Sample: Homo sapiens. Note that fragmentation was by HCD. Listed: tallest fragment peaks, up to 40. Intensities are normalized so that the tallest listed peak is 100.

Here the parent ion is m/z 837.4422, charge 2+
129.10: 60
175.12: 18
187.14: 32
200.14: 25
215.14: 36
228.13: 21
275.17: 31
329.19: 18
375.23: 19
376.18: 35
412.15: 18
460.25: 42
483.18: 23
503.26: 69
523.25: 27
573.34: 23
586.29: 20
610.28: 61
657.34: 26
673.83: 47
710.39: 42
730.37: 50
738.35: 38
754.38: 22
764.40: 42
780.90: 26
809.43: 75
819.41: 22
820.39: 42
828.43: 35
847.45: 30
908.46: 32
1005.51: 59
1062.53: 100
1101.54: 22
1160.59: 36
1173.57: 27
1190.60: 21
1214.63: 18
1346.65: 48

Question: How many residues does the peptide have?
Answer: It contains 16 residues.

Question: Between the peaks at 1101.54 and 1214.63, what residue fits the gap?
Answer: Observed difference: 113.09. Matching residue: leucine or isoleucine (L/I). Residue mass: 113.08.

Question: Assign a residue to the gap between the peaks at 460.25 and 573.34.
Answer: Observed difference: 113.09. Matching residue: leucine or isoleucine (L/I). Residue mass: 113.08.

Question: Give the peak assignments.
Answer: 275.17 (y2 +KQ), 460.25 (y5 +GGA), 573.34 (y6 +L), 710.39 (y7 +H), 847.45 (y8 +H), 1160.59 (y11 +GQQ), 1346.65 (y13 +GE), 673.83 (y13^2+), 730.37 (y14^2+ +I), 780.90 (y15^2+ +T), 215.14 (b2 +LT), 1101.54 (b10), 1214.63 (b11 +L), 764.40 (b15^2+), 187.14 (a2), 828.43 (parent-H2O^2+), 200.14 (AK internal), 228.13 (LGG internal)

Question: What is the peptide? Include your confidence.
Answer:
1) LTIGEGQQHHLGGAKQ, almost certain

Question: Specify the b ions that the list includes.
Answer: b2, b10, b11 and b15.

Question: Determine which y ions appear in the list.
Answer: y2, y5, y6, y7, y8, y11, y13, y14 and y15.